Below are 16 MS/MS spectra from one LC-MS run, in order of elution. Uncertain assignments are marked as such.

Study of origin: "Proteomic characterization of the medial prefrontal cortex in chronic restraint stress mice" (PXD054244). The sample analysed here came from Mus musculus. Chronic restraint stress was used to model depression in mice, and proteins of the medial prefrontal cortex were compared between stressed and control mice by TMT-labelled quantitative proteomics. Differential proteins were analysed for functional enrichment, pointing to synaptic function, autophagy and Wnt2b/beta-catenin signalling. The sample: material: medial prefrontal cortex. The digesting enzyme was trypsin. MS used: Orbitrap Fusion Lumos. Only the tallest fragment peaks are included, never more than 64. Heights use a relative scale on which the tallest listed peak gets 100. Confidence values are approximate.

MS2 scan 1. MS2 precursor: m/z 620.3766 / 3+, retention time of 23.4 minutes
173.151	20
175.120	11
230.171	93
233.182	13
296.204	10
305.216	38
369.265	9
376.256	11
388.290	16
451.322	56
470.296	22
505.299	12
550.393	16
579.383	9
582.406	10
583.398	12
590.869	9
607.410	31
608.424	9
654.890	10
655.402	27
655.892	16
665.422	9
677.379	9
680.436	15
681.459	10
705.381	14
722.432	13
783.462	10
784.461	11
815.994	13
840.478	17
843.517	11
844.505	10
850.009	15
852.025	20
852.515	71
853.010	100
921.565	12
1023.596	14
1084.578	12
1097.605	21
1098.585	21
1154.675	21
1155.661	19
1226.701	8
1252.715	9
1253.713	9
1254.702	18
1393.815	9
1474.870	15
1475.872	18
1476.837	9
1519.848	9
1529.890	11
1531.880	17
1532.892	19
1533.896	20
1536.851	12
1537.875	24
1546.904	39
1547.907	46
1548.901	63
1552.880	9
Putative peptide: (tmtpro)-AEAEK(tmtpro)DGVK(tmtpro)
Confidence: 90%
Share of listed intensity explained: 15%
Backbone bonds with an ion: 6 of 8
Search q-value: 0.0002
Protein's organism: Mus musculus
Neutral mass: 1858.108 Da
Peak identities: cleaved tag = 305.216, b1 = 376.256, y1 = 451.322, b2 = 505.299, y2 = 550.393, y3 = 607.410, b4 = 705.381, b6 = 1252.715, b6+i = 1253.713

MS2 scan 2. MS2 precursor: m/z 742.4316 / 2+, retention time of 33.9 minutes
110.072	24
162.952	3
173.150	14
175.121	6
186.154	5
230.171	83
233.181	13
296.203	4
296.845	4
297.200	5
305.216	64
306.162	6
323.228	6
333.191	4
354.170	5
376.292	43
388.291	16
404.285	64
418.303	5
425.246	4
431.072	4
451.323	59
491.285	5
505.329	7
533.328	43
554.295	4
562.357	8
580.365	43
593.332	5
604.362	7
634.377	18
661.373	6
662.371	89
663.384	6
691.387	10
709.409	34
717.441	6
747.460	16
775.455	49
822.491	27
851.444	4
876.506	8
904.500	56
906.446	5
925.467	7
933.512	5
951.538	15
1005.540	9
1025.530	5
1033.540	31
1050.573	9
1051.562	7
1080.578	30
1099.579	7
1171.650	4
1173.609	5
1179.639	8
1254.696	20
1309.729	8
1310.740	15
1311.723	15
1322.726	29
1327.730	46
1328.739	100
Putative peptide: (tmtpro)-VEELEEK(tmtpro)
Confidence: 98%
Share of listed intensity explained: 56%
Backbone bonds with an ion: 6 of 6
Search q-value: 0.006
Neutral mass: 1482.849 Da
Peak identities: cleaved tag = 305.216, a1 = 376.292, b1 = 404.285, y1 = 451.323, a2 = 505.329, b2 = 533.328, y2-18 = 562.357, y2 = 580.365, a3 = 634.377, b3 = 662.371, y3 = 709.409, a4 = 747.460, b4 = 775.455, y4 = 822.491, a5 = 876.506, b5 = 904.500, y5 = 951.538, a6 = 1005.540, b6 = 1033.540, y6 = 1080.578

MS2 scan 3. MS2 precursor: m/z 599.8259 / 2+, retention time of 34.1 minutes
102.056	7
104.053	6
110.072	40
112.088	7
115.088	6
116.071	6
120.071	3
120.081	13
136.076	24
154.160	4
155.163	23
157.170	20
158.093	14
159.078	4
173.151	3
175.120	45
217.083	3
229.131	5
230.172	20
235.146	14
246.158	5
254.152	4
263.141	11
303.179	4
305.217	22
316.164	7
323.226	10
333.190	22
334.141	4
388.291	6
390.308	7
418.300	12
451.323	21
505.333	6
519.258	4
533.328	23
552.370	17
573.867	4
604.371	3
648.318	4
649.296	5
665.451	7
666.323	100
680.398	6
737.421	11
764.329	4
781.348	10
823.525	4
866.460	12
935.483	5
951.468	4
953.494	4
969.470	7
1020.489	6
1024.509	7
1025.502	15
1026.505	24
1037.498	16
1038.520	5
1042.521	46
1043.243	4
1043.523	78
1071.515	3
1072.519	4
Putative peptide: (tmtpro)-IDFGESAR
Confidence: 99%
Share of listed intensity explained: 43%
Backbone bonds with an ion: 7 of 7
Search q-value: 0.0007
Protein's organism: Mus musculus
Neutral mass: 1197.637 Da
Peak identities: imm. E = 102.056, imm. R-17 = 112.088, imm. F = 120.081, y1-17 = 158.093, y1 = 175.120, y2-17 = 229.131, y2 = 246.158, cleaved tag = 305.217, y3-17 = 316.164, y3 = 333.190, int FGE = 334.141, a1 = 390.308, b1 = 418.300, a2 = 505.333, y5 = 519.258, b2 = 533.328, y6-18 = 648.318, y6-17 = 649.296, y6 = 666.323, b3 = 680.398, b4 = 737.421, y7-17 = 764.329, y7 = 781.348, b5 = 866.460, b6-18 = 935.483, b6 = 953.494

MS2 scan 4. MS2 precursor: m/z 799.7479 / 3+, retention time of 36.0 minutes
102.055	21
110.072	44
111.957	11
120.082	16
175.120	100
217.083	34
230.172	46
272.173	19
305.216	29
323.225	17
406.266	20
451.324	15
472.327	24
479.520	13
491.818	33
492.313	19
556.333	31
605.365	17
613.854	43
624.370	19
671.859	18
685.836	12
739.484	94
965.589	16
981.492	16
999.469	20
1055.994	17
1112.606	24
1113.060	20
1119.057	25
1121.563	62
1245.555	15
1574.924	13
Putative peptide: (tmtpro)-TAFSESEDDESRPAVALIR
Confidence: 90%
Share of listed intensity explained: 52%
Backbone bonds with an ion: 8 of 18
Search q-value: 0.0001
Protein's organism: Mus musculus
Neutral mass: 2396.222 Da
Peak identities: imm. E = 102.055, imm. F = 120.082, y1 = 175.120, int SE = 217.083, cleaved tag = 305.216, b1 = 406.266, y4 = 472.327, y9^2 = 491.818, y10^2 = 556.333, y11^2 = 613.854, b3 = 624.370, y7 = 739.484, y9-17 = 965.589

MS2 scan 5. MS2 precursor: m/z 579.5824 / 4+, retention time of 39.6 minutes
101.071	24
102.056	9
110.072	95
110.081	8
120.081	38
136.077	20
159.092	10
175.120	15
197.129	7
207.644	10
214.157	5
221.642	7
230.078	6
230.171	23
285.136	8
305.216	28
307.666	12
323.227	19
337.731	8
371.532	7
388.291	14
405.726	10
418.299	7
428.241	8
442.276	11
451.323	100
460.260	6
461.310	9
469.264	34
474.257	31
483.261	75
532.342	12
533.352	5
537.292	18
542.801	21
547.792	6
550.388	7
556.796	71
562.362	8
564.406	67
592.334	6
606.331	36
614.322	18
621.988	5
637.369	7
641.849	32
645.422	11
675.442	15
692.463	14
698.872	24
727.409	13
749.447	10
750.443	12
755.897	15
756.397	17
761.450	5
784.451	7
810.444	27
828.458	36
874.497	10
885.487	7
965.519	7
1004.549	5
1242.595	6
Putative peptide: (tmtpro)-HGDLTHFVANNLQLK(tmtpro)
Confidence: 90%
Share of listed intensity explained: 69%
Backbone bonds with an ion: 13 of 14
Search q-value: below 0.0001
Protein's organism: Mus musculus
Neutral mass: 2314.300 Da
Peak identities: imm. Q = 101.071, imm. H = 110.072, imm. F = 120.081, b1^2 = 221.642, int HF = 285.136, cleaved tag = 305.216, b3^2 = 307.666, b7^3 = 371.532, b5-18^2 = 405.726, b1 = 442.276, y1 = 451.323, b6-18^2 = 474.257, b6^2 = 483.261, b7-18^2 = 547.792, b7^2 = 556.796, y2 = 564.406, b8^2 = 606.331, b3 = 614.322, b9^2 = 641.849, y3-17 = 675.442, y3 = 692.463, b10^2 = 698.872, b4 = 727.409, b11^2 = 755.897, b11^2+i = 756.397, b5-18 = 810.444, b5 = 828.458, b6 = 965.519

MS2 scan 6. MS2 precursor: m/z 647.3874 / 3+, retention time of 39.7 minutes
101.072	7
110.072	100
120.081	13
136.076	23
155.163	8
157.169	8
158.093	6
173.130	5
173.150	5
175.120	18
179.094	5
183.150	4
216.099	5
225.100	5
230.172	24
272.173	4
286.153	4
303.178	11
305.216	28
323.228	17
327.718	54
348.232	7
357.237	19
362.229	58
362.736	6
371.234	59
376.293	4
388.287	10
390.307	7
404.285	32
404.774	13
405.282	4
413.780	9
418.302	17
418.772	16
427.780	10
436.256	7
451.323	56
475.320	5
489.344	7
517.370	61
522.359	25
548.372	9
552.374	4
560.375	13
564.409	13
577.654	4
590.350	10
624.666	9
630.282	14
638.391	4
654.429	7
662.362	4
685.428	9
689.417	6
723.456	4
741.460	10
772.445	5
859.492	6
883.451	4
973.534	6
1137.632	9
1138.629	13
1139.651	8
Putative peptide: (tmtpro)-VIHSILNSSYAK(tmtpro)
Confidence: 99%
Share of listed intensity explained: 60%
Backbone bonds with an ion: 10 of 11
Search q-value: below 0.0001
Neutral mass: 1939.140 Da
Peak identities: imm. H = 110.072, imm. Y = 136.076, int HS = 225.100, cleaved tag = 305.216, b3^2 = 327.718, b4-18^2 = 362.229, b4^2 = 371.234, a1 = 376.293, b1 = 404.285, b5-18^2 = 418.772, b5^2 = 427.780, y1 = 451.323, b2 = 517.370, y2 = 522.359, b3 = 654.429, y3 = 685.428, b4-18 = 723.456, b4 = 741.460, y5 = 859.492, y6 = 973.534

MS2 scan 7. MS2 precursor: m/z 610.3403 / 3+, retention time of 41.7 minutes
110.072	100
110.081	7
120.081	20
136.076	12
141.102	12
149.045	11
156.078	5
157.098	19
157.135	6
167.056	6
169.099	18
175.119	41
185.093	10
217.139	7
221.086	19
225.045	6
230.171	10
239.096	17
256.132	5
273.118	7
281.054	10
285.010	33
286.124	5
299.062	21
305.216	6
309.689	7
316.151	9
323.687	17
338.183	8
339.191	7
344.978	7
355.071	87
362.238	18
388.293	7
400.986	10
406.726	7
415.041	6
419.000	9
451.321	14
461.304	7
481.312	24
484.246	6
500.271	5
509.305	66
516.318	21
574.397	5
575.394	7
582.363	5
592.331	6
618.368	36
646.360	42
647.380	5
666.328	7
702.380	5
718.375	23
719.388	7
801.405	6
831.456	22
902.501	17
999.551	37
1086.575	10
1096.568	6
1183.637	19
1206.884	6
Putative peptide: (tmtpro)-GFHPSPALSDLIDR
Confidence: 90%
Share of listed intensity explained: 60%
Backbone bonds with an ion: 10 of 13
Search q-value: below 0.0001
Protein's organism: Mus musculus
Neutral mass: 1827.999 Da
Peak identities: imm. H = 110.072, imm. F = 120.081, int PA-28 = 141.102, int PS-28 = 157.098, int PA = 169.099, y1 = 175.119, int PS = 185.093, int SPA = 256.132, y2-17 = 273.118, cleaved tag = 305.216, int LSD = 316.151, b3^2 = 323.687, b1 = 362.238, b5-18^2 = 406.726, a2 = 481.312, y9^2 = 500.271, b2 = 509.305, y4 = 516.318, y11^2 = 592.331, a3 = 618.368, b3 = 646.360, y6 = 718.375, y7 = 831.456, y8 = 902.501, y9 = 999.551, y10 = 1086.575, y11 = 1183.637

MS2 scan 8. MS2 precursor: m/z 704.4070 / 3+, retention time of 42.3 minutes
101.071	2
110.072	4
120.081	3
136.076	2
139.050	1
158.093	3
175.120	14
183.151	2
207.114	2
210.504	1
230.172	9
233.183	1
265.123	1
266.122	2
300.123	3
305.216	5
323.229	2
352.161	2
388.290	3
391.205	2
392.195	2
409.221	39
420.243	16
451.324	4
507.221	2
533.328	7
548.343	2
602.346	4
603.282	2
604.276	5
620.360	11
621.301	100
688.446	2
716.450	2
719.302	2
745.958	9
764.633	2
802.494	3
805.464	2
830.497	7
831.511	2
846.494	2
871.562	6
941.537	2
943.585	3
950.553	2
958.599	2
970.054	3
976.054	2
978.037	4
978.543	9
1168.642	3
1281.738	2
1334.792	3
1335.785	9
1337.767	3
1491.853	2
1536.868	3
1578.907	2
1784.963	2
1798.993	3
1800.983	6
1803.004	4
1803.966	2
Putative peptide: (tmtpro)-DISPLLK(tmtpro)DPDSFR
Confidence: 99%
Share of listed intensity explained: 68%
Backbone bonds with an ion: 9 of 12
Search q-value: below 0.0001
Protein's organism: Mus musculus
Neutral mass: 2110.199 Da
Peak identities: imm. F = 120.081, y1-17 = 158.093, y1 = 175.120, cleaved tag = 305.216, y3-18 = 391.205, y3-17 = 392.195, y3 = 409.221, b1 = 420.243, y4-17 = 507.221, b2 = 533.328, b3-18 = 602.346, y5-17 = 604.276, b3 = 620.360, y5 = 621.301, b7^2 = 688.446, y6-17 = 719.302, b8^2 = 745.958, b5 = 830.497, y12^2 = 846.494, int PLLK(tmtpro)D = 871.562, b6 = 943.585, y7 = 1168.642, y10 = 1491.853

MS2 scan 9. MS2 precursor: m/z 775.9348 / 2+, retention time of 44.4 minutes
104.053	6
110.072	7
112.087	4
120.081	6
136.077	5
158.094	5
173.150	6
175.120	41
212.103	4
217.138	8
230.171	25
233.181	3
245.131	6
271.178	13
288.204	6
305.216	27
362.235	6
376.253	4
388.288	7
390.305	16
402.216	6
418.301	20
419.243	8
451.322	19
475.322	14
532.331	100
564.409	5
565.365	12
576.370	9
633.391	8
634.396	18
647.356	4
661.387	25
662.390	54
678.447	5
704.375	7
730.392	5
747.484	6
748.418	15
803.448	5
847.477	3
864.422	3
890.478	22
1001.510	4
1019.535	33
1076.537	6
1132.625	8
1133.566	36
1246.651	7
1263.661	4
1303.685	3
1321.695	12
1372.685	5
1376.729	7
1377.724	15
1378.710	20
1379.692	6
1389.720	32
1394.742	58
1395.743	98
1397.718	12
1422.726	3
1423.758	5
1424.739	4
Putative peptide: (tmtpro)-IGGESVGDLMIR
Confidence: 99%
Share of listed intensity explained: 48%
Backbone bonds with an ion: 10 of 11
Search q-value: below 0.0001
Protein's organism: Mus musculus
Neutral mass: 1549.855 Da
Peak identities: imm. M = 104.053, imm. R-17 = 112.087, y1-17 = 158.094, y1 = 175.120, int LM-28 = 217.138, int LM = 245.131, y2-17 = 271.178, y2 = 288.204, cleaved tag = 305.216, a1 = 390.305, y3-17 = 402.216, b1 = 418.301, y3 = 419.243, b2 = 475.322, y4 = 532.331, a4 = 633.391, y5 = 647.356, b4 = 661.387, y6 = 704.375, b5 = 748.418, y7 = 803.448, b6 = 847.477, y8 = 890.478, b8 = 1019.535, y10 = 1076.537, b9 = 1132.625, y11 = 1133.566, b10 = 1263.661, b11 = 1376.729

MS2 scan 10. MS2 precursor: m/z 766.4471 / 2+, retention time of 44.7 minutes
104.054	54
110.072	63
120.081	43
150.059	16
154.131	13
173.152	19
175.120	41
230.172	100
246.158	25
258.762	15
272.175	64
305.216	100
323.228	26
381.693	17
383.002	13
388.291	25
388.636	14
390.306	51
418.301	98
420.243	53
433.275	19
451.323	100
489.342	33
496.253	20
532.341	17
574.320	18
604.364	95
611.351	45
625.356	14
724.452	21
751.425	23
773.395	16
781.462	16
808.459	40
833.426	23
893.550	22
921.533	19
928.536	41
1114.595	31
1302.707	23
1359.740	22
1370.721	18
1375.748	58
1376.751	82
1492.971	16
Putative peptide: (tmtpro)-IADFGLC(cam)K(tmtpro)
Confidence: 99%
Share of listed intensity explained: 45%
Backbone bonds with an ion: 7 of 7
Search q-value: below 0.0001
Neutral mass: 1530.880 Da
Peak identities: imm. F = 120.081, cleaved tag = 305.216, a1 = 390.306, b1 = 418.301, y1 = 451.323, b2 = 489.342, b3 = 604.364, y2 = 611.351, b4 = 751.425, y4 = 781.462, b5 = 808.459, a6 = 893.550, b6 = 921.533, y5 = 928.536, y7 = 1114.595

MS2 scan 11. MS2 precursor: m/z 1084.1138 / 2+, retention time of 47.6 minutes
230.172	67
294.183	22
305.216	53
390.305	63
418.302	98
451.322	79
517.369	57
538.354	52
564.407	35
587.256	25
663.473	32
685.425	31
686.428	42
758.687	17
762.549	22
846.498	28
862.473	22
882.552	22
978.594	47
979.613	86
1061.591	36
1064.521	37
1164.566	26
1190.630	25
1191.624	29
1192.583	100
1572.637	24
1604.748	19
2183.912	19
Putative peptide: (tmtpro)-IVVDDVDEPPVFSK(tmtpro)
Confidence: 99%
Share of listed intensity explained: 44%
Backbone bonds with an ion: 7 of 13
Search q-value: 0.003
Protein's organism: Mus musculus
Neutral mass: 2166.213 Da
Peak identities: int PPV = 294.183, cleaved tag = 305.216, a1 = 390.305, b1 = 418.302, y1 = 451.322, b2 = 517.369, y2 = 538.354, y3 = 685.425, b5 = 846.498, y6 = 978.594

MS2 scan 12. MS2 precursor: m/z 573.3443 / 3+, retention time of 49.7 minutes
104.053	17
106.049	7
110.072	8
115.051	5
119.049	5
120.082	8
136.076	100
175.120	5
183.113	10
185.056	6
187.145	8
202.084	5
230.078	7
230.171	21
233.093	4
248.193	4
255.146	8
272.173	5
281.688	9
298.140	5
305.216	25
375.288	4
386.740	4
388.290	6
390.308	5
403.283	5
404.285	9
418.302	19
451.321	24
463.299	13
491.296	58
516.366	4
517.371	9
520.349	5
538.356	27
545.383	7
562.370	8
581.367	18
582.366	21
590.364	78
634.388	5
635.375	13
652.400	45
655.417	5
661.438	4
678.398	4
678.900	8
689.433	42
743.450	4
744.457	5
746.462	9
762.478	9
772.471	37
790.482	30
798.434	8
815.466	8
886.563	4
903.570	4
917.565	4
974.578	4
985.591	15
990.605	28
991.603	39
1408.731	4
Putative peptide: (tmtpro)-WVVTLYNSK(tmtpro)
Confidence: 99%
Share of listed intensity explained: 58%
Backbone bonds with an ion: 8 of 8
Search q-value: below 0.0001
Protein's organism: Mus musculus
Neutral mass: 1717.011 Da
Peak identities: imm. Y = 136.076, int NS = 202.084, cleaved tag = 305.216, y1 = 451.321, a1 = 463.299, b1 = 491.296, y2-18 = 520.349, y2 = 538.356, a2 = 562.370, b2 = 590.364, y3-18 = 634.388, y3-17 = 635.375, y3 = 652.400, a3 = 661.438, b3 = 689.433, b4-18 = 772.471, b4 = 790.482, y4-17 = 798.434, y4 = 815.466, b5 = 903.570

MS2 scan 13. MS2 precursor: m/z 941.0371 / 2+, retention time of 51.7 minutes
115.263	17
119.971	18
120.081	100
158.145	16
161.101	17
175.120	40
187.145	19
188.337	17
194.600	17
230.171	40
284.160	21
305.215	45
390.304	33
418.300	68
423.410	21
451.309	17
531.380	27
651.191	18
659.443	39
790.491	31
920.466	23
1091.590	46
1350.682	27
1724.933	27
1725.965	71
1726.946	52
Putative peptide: (tmtpro)-LLQMPSVVNYSGLR
Confidence: 90%
Share of listed intensity explained: 43%
Backbone bonds with an ion: 5 of 13
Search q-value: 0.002
Protein's organism: Mus musculus
Neutral mass: 1880.060 Da
Peak identities: y1 = 175.120, int PSV = 284.160, cleaved tag = 305.215, a1 = 390.304, b1 = 418.300, b2 = 531.380, b3 = 659.443, b4 = 790.491, y10 = 1091.590, y12 = 1350.682

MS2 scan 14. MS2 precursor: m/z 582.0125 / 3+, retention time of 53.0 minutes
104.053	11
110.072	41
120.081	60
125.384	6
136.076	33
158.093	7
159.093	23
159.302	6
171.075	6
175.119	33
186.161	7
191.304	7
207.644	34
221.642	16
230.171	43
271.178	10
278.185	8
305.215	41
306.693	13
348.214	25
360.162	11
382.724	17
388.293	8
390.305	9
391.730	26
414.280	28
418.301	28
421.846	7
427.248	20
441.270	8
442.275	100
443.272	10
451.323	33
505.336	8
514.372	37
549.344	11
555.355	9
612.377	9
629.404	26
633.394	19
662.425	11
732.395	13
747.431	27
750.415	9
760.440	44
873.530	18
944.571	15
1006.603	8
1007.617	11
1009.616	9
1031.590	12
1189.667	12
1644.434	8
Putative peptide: (tmtpro)-HIGTSAIMDLLLR
Confidence: 50%
Alternatives: (tmtpro)-HIGTSALMDLLLR (50%)
Mass alone cannot separate the I and L versions.
Neutral mass: 1743.016 Da
Peak identities, assuming the first: imm. M = 104.053, imm. H = 110.072, y1-17 = 158.093, y1 = 175.119, b1^2 = 221.642, y2-17 = 271.178, b2^2 = 278.185, cleaved tag = 305.215, b3^2 = 306.693, b4-18^2 = 348.214, int IMD = 360.162, b5-18^2 = 391.730, a1 = 414.280, b6-18^2 = 427.248, b1 = 442.275, y4 = 514.372, b2 = 555.355, b3 = 612.377, y5 = 629.404, y6 = 760.440, y7 = 873.530, y8 = 944.571, y9 = 1031.590, y11 = 1189.667

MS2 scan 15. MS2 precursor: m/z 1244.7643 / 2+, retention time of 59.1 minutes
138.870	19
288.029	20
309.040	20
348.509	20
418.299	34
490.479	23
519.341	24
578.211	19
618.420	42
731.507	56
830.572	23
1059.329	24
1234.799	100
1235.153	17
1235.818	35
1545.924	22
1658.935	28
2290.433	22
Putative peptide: (tmtpro)-LTVLVPPDDPIILGGPVISLR
Confidence: 90%
Share of listed intensity explained: 56%
Backbone bonds with an ion: 6 of 20
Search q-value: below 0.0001
Protein's organism: Mus musculus
Neutral mass: 2487.514 Da
Peak identities: b1 = 418.299, b2 = 519.341, b3 = 618.420, b4 = 731.507, b5 = 830.572, y12 = 1234.799, y16 = 1658.935

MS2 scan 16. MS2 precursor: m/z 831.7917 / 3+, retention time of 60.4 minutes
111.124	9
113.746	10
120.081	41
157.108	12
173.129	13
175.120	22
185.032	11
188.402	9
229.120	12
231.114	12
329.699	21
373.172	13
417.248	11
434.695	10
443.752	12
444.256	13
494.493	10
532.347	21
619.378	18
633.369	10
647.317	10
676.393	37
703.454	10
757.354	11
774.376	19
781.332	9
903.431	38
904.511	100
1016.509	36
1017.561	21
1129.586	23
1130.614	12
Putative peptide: (tmtpro)-VQSGLDLFTVLLEQNDLER
Confidence: 99%
Share of listed intensity explained: 67%
Backbone bonds with an ion: 10 of 18
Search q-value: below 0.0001
Protein's organism: Mus musculus
Neutral mass: 2492.353 Da
Peak identities: imm. F = 120.081, y1-18 = 157.108, y1 = 175.120, int LD = 229.120, int SGLD = 373.172, y3 = 417.248, b2 = 532.347, b3 = 619.378, b4 = 676.393, y6-17 = 757.354, y6 = 774.376, y7 = 903.431, b6 = 904.511, y8 = 1016.509, y9 = 1129.586